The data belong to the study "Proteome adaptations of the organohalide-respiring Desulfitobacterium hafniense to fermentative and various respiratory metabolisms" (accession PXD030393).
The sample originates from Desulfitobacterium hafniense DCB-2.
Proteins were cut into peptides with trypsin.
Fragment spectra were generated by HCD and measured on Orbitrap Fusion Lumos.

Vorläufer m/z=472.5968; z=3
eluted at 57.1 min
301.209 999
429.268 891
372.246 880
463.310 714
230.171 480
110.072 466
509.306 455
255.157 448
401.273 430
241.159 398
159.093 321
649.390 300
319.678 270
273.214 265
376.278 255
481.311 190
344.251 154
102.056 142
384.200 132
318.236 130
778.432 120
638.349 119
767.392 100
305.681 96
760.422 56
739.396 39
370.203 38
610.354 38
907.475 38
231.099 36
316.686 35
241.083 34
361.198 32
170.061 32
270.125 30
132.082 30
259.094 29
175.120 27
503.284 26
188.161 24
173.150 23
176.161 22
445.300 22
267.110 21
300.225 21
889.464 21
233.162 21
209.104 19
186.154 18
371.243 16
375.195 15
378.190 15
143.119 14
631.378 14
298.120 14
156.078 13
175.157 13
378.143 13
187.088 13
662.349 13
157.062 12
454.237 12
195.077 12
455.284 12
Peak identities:
102.056 → imm E
110.072 → imm H
159.093 → imm W
209.104 → internal-AH
230.171 → cleaved tag
231.099 → internal-EE-CO
241.083 → internal-EE-H2O
255.157 → b3++
259.094 → internal-EE
267.110 → internal-HE
273.214 → a1+
301.209 → b1+
316.686 → y3-NH3++
319.678 → b4++
344.251 → a2+
372.246 → b2+
375.195 → b5-H2O++
376.278 → y1+
384.200 → b5++
445.300 → y2-H2O+
454.237 → y5++
463.310 → y2+
481.311 → a3+
509.306 → b3+
610.354 → a4+
631.378 → y3-H2O+
638.349 → b4+
649.390 → y3+
739.396 → a5+
760.422 → y4-H2O+
767.392 → b5+
778.432 → y4+
889.464 → y5-H2O+
907.475 → y5+
Plausible peptides:
#1 [TMT6plex]-AAHEEWSK[TMT6plex] (prob. 0.99)
Modified residues: a TMT 6/10/11-plex tag on the N-terminus and a TMT 6/10/11-plex tag on K8
Calculated monoisotopic mass: 1414.7611 Da
Precursor error: +5.3 ppm
Matched intensity: 75%
Backbone bonds with an ion: 7 of 7
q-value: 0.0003
Protein: Flagellar assembly protein FliH (Dhaf_4148, B8FTR4)
Protein positions: 169-176
Species: Desulfitobacterium hafniense
Neutral mass: 1414.769 Da
Residues whose order the peaks leave open: none